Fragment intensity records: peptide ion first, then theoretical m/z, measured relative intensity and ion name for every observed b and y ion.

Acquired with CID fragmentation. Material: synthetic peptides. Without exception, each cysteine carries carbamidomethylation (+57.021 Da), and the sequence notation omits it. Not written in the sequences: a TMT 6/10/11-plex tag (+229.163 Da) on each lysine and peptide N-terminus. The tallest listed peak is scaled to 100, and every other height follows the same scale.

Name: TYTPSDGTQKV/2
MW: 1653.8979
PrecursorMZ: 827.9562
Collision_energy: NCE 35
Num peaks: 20
331.218 11 b1
475.344 8 y2
494.281 21 b2
530.795 2 y8^2
595.329 41 b3
603.403 5 y3
662.851 3 y10^2
704.450 3 y4
761.472 100 y5
769.417 14 b10^2
779.414 8 b5
876.499 9 y6
894.441 82 b6
951.462 1 b7
963.531 4 y7
1052.510 3 b8
1060.584 63 y8
1161.631 15 y9
1180.568 4 b9
1324.695 10 y10

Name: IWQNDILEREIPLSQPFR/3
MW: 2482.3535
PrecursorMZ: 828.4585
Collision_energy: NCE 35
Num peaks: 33
343.254 8 b1
419.240 3 y3
529.334 5 b2
547.299 1 y4
634.331 3 y5
657.392 5 b3
686.373 2 y11^2
699.391 8 b9^2
742.915 3 y12^2
747.415 2 y6
763.912 11 b10^2
771.435 3 b4
799.457 100 y13^2
820.454 2 b11^2
844.468 26 y7
856.970 2 y14^2
868.980 2 b12^2
886.462 47 b5
913.992 4 y15^2
925.522 5 b13^2
957.552 9 y8
969.038 9 b14^2
978.021 4 y16^2
999.546 9 b6
1033.068 16 b15^2
1071.061 43 y17^2
1081.594 1 b16^2
1086.594 8 y9
1112.630 5 b7
1155.128 6 b17^2
1241.673 6 b8
1242.695 5 y10
1639.901 1 b11

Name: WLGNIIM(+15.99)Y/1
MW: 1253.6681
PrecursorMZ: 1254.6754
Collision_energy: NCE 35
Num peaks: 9
416.250 9 b1
529.334 14 b2
586.355 6 b3
669.328 2 y5
700.398 39 b4
813.482 79 b5
839.433 6 y7
926.566 100 b6
1073.602 37 b7

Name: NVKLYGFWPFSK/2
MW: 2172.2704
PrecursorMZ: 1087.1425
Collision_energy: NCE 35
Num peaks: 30
344.213 4 b1
376.276 8 y1
443.282 5 b2
463.308 16 y2
549.303 1 y7^2
610.376 5 y3
640.892 8 b7^2
707.429 100 y4
733.932 6 b8^2
782.458 3 b9^2
800.539 34 b3
855.992 5 b10^2
866.005 14 y10^2
893.508 33 y5
899.508 5 b11^2
913.624 35 b4
915.540 21 y11^2
1040.577 12 y6
1076.687 16 b5
1097.598 29 y7
1133.708 14 b6
1260.661 31 y8
1280.777 46 b7
1373.745 21 y9
1466.856 75 b8
1563.909 2 b9
1710.977 11 b10
1731.003 12 y10
1798.009 9 b11
1830.072 4 y11

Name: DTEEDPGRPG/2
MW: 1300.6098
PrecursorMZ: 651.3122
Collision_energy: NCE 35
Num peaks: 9
345.197 2 b1
483.267 96 y5
565.270 7 b8^2
575.287 2 b3
598.294 2 y6
613.796 1 b9^2
704.330 2 b4
819.357 100 b5
957.427 1 y9

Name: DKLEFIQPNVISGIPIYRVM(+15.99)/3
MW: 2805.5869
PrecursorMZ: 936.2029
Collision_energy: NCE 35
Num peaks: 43
345.197 7 b1
351.731 2 b2^2
397.715 1 y6^2
408.273 2 b3^2
421.223 2 y3
472.794 15 b4^2
546.329 17 b5^2
584.286 3 y4
602.871 29 b6^2
666.900 85 b7^2
697.370 2 y5
702.455 3 b2
715.426 4 b8^2
737.908 6 y13^2
772.448 39 b9^2
794.423 100 y6
801.937 3 y14^2
815.539 3 b3
821.982 91 b10^2
858.479 1 y15^2
878.524 35 b11^2
907.507 15 y7
922.040 9 b12^2
944.582 5 b4
950.551 29 b13^2
964.528 25 y8
1007.093 79 b14^2
1051.560 46 y9
1091.650 8 b5
1112.161 4 b16^2
1164.645 33 y10
1193.693 3 b17^2
1204.734 20 b6
1231.706 6 y19^2
1263.713 5 y11
1271.744 3 b18^2
1321.278 3 b19^2
1332.793 51 b7
1377.756 3 y12
1474.809 29 y13
1602.867 2 y14
1642.957 1 b10
1715.951 3 y15

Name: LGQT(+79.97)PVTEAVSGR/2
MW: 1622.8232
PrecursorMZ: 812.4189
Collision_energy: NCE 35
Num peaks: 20
319.172 1 y3
343.254 7 b1
400.276 4 b2
418.241 1 y4
458.248 1 y9^2
489.278 7 y5
528.334 7 b3
612.785 18 y11^2
618.321 3 y6
709.348 12 b4
719.368 23 y7
905.469 4 b6
915.489 100 y9
1006.517 2 b7
1096.503 2 y10
1135.560 2 b8
1206.597 2 b9
1281.583 3 y12
1305.665 3 b10
1449.719 1 b12

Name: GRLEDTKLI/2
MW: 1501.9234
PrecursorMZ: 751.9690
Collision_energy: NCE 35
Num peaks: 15
400.727 7 b5^2
443.293 5 b2
556.377 4 b3
602.444 3 y3
608.877 7 y8^2
629.880 16 b7^2
685.419 21 b4
686.422 38 b8^2
703.492 100 y4
800.446 99 b5
818.518 14 y5
901.494 2 b6
947.561 3 y6
1060.645 7 y7
1216.746 1 y8

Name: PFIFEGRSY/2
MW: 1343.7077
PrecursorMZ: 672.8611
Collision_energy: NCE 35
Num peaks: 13
269.113 7 y2
474.291 27 b2
482.236 83 y4
538.808 67 b7^2
582.324 21 b8^2
587.375 37 b3
611.278 6 y5
734.444 30 b4
758.347 27 y6
863.486 100 b5
871.431 17 y7
920.508 11 b6
1018.499 10 y8

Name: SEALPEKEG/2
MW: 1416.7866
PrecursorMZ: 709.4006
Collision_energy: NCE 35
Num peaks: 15
317.202 7 b1
446.245 26 b2
517.282 45 b3
551.303 1 y8^2
562.340 27 y3
607.363 25 b7^2
630.366 71 b4
671.885 28 b8^2
691.382 9 y4
727.419 1 b5
788.435 100 y5
856.461 15 b6
901.519 17 y6
972.556 21 y7
1101.599 7 y8

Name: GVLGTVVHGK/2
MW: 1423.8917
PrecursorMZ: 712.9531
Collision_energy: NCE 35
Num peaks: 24
287.192 18 b1
376.276 32 y1
386.260 43 b2
433.297 87 y2
435.274 2 y6^2
463.785 2 y7^2
496.808 3 b8^2
499.344 43 b3
520.327 4 y8^2
525.319 3 b9^2
556.366 19 b4
569.861 7 y9^2
570.356 100 y3
657.413 39 b5
669.424 74 y4
756.482 62 b6
768.493 28 y5
855.550 95 b7
869.541 21 y6
926.562 62 y7
992.609 46 b8
1039.646 47 y8
1049.630 16 b9
1138.715 5 y9

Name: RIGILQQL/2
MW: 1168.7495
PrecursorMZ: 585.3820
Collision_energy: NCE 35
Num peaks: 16
260.160 8 y2
335.234 5 b4^2
386.271 14 b1
388.219 3 y3
391.776 16 b5^2
455.805 81 b6^2
499.355 5 b2
501.303 3 y4
519.835 100 b7^2
556.377 11 b3
614.387 14 y5
669.461 22 b4
782.545 30 b5
784.493 3 y7
910.604 46 b6
1038.662 3 b7

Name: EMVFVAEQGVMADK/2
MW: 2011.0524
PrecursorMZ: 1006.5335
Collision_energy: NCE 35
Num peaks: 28
359.213 23 b1
376.276 67 y1
489.268 2 y7^2
490.253 46 b2
491.303 21 y2
553.789 2 y8^2
562.340 23 y3
589.322 65 b3
693.380 51 y4
736.390 100 b4
792.449 10 y5
835.459 97 b5
849.470 64 y6
906.496 62 b6
977.529 35 y7
1035.538 42 b7
1106.571 43 y8
1163.597 41 b8
1177.608 98 y9
1220.618 20 b9
1276.677 41 y10
1319.687 38 b10
1423.745 56 y11
1450.727 14 b11
1521.764 10 b12
1522.814 20 y12
1636.791 39 b13
1653.854 13 y13